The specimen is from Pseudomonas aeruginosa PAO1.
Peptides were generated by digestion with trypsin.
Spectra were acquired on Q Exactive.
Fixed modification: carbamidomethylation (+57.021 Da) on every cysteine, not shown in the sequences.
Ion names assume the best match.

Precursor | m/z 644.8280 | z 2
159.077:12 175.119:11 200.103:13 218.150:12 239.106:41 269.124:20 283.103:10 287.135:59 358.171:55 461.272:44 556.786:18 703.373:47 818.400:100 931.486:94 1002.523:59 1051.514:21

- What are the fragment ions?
  y5	461.272
y7	703.373
y8	818.400
y9	931.486
y10	1002.523
b2	159.077
b3	287.135
b4	358.171
y11-H2O++	556.786
b3-H2O	269.124
int(QA)	200.103

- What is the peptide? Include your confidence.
  ASQALDNQGGSLK
Confidence: 99%
Other possibilities: none found

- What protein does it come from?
  Filamentous haemagglutinin FhaB/tRNA nuclease CdiA-like TPS domain-containing protein (PA2462, Q9I120), residues 391 to 403 (not unique: other genes encoding it, 1).

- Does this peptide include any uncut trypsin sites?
  Zero missed sites.

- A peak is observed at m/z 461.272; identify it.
  At m/z 461.272 the ion is y5, which denotes the last 5 residues (GGSLK), charge 1+.